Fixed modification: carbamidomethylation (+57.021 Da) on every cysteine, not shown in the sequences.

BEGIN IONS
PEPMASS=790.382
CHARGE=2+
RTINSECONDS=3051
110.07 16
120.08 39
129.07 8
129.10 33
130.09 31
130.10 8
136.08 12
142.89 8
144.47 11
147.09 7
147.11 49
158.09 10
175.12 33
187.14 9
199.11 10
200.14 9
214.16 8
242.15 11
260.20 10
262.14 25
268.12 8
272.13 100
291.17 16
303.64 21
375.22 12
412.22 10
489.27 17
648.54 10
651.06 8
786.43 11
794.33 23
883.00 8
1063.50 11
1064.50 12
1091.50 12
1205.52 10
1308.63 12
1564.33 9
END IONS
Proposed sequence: RN[Deamidated]QSFCPTVNLDK (confidence 90%)
Modifications: deamidation on N2
Calculated monoisotopic mass: 1578.7460 Da
Bond coverage: 6 of 12
Taxon: Homo sapiens
Order not shown by the fragments: R1-N2, Q3-C6, P7-V9
Fragment assignments:
- 147.11: y1
- 262.14: y2
- 375.22: y3
- 489.27: y4
- 786.43: y7
- 1308.63: y11
- 272.13: b2
- 794.33: b6
- 1091.50: b9
- 1205.52: b10
- 129.10: y1-H2O
- 130.09: y1-NH3
- 1063.50: a9
- 199.11: int PT
- 412.22: int PTVN
- 120.08: imm. F

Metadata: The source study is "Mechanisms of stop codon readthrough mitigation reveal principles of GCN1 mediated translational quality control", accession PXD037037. Species listed for the study: Caenorhabditis elegans and Homo sapiens. Proteolytic enzyme: trypsin. Mass spectrometer Q Exactive HF, fragmentation HCD.